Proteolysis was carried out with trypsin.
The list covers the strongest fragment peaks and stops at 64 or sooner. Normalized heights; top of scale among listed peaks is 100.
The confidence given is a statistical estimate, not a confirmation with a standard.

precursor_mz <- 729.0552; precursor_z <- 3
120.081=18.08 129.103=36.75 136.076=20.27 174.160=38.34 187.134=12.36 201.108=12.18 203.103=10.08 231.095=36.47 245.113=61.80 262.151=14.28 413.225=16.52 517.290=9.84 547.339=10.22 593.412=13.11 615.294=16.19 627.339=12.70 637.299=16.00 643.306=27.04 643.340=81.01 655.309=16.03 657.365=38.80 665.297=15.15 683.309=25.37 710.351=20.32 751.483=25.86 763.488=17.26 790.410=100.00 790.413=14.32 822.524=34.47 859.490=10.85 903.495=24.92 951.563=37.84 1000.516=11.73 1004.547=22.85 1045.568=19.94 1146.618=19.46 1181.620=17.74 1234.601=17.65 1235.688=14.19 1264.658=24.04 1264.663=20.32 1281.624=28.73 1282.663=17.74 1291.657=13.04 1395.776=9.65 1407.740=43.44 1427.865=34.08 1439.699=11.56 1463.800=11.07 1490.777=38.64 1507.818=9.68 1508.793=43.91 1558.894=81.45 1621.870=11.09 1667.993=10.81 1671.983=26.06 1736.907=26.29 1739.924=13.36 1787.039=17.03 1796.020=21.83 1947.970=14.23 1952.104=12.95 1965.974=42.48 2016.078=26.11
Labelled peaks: 643.340 = y5; 790.410 = y6 +F; 903.495 = y7 +I; 1004.547 = y8 +T; 1234.601 = y10 +N[Deamidated]D; 593.412 = b5; 751.483 = b7 +SA; 822.524 = b8 +A; 951.563 = b9 +E; 1181.620 = b11 +N[Deamidated]D; 1282.663 = b12 +T; 1264.658 = b12-H2O; 1621.870 = b15-H2O; 120.081 = imm. F
Best hit: RPLLISAAEN[Deamidated]DTIFPEELR
Certainty: high
Calculated monoisotopic mass: 2184.1426 Da
Precursor neutral mass: 2184.144 Da
Stretches of unproven order: R1-I5, S6-A7, N10-D11, P15-R19